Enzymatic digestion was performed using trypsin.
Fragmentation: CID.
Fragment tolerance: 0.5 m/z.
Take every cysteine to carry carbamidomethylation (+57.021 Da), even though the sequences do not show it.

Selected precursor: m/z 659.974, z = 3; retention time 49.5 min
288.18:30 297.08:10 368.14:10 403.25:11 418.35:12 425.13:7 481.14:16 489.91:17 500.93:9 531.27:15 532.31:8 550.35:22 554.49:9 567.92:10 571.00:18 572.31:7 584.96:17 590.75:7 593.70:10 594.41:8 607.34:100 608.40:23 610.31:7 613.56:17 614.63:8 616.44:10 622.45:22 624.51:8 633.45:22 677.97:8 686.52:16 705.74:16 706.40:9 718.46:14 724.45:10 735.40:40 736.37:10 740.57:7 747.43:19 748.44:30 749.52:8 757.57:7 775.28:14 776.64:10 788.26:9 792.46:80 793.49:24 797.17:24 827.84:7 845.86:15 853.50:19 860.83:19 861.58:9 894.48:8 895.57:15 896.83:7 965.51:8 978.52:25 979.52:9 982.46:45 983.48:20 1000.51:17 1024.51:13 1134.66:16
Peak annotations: no ion series assigned
Possible identities: unassigned